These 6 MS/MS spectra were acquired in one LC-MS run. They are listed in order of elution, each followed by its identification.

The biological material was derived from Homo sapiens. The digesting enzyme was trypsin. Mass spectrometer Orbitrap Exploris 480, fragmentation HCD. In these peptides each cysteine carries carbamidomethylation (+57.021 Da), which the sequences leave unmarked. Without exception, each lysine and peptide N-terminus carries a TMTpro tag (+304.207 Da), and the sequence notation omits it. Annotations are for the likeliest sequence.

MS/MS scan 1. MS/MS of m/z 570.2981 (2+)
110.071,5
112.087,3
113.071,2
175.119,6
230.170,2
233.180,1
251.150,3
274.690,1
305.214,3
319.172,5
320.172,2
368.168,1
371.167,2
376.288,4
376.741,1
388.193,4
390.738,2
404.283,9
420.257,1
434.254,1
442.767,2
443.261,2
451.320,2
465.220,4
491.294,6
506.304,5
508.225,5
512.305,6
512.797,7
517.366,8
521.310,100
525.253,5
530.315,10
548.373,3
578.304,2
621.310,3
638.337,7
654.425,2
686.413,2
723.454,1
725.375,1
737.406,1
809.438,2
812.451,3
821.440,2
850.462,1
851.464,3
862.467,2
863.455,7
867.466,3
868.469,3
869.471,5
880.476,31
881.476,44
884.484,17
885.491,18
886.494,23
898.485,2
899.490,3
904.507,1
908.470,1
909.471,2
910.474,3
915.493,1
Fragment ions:
110.071,immonium H
112.087,immonium R-17
175.119,y1
305.214,intact tag
319.172,y3
376.288,a1
388.193,y4-98
390.738,b5-98^2
404.283,b1
434.254,b6-98^2
517.366,b2
521.310,parent-98^2
525.253,y5-98
638.337,y6-98
654.425,b3
723.454,b4-98
Leading candidate: VLHS(+79.97)GSR (99%)
Elemental formula: C39[13C]7H80N13[15N]2O16P
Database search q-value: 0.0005

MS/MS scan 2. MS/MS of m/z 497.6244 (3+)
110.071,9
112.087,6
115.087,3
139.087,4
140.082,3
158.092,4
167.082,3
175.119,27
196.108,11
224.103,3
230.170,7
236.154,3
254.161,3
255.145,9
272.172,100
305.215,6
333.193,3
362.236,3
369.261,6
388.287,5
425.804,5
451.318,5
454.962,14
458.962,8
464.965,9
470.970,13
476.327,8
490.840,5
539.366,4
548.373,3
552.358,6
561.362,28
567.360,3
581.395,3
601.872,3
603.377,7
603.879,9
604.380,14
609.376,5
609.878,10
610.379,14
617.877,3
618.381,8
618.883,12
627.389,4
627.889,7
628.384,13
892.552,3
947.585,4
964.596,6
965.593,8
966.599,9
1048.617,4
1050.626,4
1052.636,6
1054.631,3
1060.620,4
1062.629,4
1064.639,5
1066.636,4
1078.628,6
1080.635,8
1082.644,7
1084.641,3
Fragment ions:
112.087,immonium R-17
158.092,y1-17
175.119,y1
254.161,y2-18
255.145,y2-17
272.172,y2
305.215,intact tag
369.261,b1^2
425.804,b2^2
464.965,parent-98^3
476.327,b3^2
561.362,b5-98^2
Leading candidate: KLTST(+79.97)PR (90%)
Elemental formula: C50[13C]14H114N13[15N]4O20P
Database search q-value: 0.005

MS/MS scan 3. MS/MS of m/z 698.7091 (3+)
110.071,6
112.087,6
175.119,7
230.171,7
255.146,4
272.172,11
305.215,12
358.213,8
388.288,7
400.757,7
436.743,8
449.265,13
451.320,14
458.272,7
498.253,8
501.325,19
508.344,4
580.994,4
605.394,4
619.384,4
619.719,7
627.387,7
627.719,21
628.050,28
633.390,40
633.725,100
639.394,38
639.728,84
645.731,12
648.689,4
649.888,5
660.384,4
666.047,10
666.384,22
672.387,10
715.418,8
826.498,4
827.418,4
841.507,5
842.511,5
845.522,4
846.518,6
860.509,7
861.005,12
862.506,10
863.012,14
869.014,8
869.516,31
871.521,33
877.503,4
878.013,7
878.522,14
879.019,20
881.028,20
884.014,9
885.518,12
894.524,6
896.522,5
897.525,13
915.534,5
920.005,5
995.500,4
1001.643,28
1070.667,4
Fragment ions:
112.087,immonium R-17
175.119,y1
255.146,y2-17
272.172,y2
305.215,intact tag
358.213,b4-98^2
498.253,b6-98^2
501.325,y6^2
666.047,parent-98^3
666.384,parent-98^3 isotope
715.418,b4-98
995.500,b6-98
1001.643,y6
1070.667,y7-98
Leading candidate: QRGS(+79.97)LS(+79.97)PVTKPR (90%)
Elemental formula: C72[13C]14H152N22[15N]4O29P2
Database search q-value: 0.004

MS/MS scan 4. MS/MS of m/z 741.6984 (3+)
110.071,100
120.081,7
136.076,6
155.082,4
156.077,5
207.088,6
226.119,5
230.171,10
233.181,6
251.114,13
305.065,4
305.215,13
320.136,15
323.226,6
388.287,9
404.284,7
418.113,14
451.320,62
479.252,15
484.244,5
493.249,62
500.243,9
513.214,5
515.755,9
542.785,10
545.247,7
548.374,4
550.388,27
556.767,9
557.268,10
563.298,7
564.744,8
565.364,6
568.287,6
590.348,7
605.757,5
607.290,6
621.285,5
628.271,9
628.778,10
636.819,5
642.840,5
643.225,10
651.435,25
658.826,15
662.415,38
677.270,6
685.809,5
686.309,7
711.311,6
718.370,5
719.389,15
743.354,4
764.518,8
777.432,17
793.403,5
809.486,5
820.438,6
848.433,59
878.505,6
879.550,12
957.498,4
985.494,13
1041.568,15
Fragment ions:
110.071,immonium H
120.081,immonium F
136.076,immonium Y
305.215,intact tag
404.284,b1
451.320,y1
484.244,b6-18^2
493.249,b6^2
542.785,b7^2
565.364,y2
590.348,b3
658.826,b9-98^2
662.415,y3
719.389,b4
809.486,y4
820.438,a5
848.433,b5
878.505,y5-98
957.498,a6
985.494,b6
1041.568,y6-98
Leading candidate: VGEEEHVYS(+79.97)FPNK (90%)
Elemental formula: C85[13C]14H150N19[15N]4O32P
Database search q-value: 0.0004

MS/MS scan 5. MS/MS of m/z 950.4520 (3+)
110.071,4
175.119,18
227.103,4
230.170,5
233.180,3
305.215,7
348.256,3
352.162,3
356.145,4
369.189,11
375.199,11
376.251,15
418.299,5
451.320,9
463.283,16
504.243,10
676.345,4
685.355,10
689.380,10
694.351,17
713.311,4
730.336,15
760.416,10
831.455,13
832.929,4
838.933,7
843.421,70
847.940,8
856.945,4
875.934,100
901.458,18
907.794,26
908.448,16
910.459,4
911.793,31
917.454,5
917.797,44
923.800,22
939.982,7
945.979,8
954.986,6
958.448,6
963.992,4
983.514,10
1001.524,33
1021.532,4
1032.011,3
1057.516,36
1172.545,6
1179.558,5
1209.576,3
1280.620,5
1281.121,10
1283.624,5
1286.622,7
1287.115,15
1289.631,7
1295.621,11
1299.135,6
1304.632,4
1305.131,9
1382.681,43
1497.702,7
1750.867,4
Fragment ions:
175.119,y1
227.103,int(PE)
305.215,intact tag
348.256,a1
356.145,int(PEE)
369.189,int(PRD)
375.199,y3
376.251,b1
463.283,b2
504.243,y4
685.355,b11-98^2
689.380,b4
694.351,int(PRDPID)
713.311,y6-17
730.336,y6
760.416,b5
831.455,b6
843.421,y7
847.940,b14-98^2
875.934,y15^2
917.454,y16-98^2
917.797,parent-98^3
954.986,b16-98^2
958.448,y8
1001.524,b8-98
1032.011,y19-98^2
1057.516,y9
1172.545,y10
1382.681,y12
1497.702,y13
1750.867,y15
Leading candidate: ASPEAAST(+79.97)PRDPIDVDLPEEAER (99%)
Elemental formula: C111[13C]7H191N30[15N]2O47P

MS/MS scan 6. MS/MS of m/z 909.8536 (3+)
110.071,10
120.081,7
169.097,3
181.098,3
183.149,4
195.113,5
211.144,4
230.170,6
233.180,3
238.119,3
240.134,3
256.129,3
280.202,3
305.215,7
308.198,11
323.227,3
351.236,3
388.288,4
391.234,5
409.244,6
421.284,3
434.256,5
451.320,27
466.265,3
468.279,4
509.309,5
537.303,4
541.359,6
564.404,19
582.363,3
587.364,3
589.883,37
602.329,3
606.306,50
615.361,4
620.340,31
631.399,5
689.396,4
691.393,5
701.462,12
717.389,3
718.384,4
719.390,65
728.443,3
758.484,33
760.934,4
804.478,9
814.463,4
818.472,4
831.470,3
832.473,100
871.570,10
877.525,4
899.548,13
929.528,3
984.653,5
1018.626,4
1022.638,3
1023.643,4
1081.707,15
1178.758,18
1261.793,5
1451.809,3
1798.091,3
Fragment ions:
110.071,immonium H
183.149,int(IP-28)
195.113,int(PP)
211.144,int(IP)
305.215,intact tag
308.198,int(IPP)
351.236,y3^2
409.244,int(PPLT)
421.284,int(IIPP)
434.256,b1
451.320,y1
466.265,int(PPLTG)
537.303,int(PPLTGA)
541.359,y7^2
564.404,y2
589.883,y8^2
606.306,b3
615.361,int(PPLIGH)
631.399,y9-98^2
691.393,a4
701.462,y3
719.390,b4
758.484,y4
804.478,a5
814.463,b5-18
832.473,b5
871.570,y5
899.548,y15-98^2
929.528,b6
984.653,y6
1081.707,y7
1178.758,y8
1261.793,y9-98
1451.809,b12-98
1798.091,y15-98
Leading candidate: EGDIIPPLTGAT(+79.97)PPLIGHLK (98%)
Elemental formula: C110[13C]14H206N25[15N]4O36P